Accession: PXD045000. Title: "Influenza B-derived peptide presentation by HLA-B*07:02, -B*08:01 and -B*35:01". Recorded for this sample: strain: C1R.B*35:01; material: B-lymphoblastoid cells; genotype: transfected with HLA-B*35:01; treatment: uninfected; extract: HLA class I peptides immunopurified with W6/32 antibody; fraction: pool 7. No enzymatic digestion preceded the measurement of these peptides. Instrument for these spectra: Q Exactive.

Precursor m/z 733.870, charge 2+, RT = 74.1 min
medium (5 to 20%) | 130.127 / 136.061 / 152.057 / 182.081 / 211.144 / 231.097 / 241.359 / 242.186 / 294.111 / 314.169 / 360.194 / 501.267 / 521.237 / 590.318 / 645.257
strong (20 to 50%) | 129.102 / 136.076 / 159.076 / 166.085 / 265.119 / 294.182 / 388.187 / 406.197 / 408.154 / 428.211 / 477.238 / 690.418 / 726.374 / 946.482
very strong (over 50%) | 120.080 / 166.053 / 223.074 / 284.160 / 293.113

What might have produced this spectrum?
EYILALNELNAGM(ox)
Certainty: 99%
Alternatives: none

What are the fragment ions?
{"Y immonium": 136.08, "y2-CH4SO": 159.08, "y1": 166.05, "y2": 223.07, "a2": 265.12, "b2": 293.11, "y3": 294.11, "b3-H2O": 388.19, "b3": 406.20, "y4": 408.15, "int ALNE": 428.21, "b4-H2O": 501.27, "y5": 521.24, "b5": 590.32, "b8": 946.48}

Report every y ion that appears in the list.
y1, y2, y3, y4 and y5.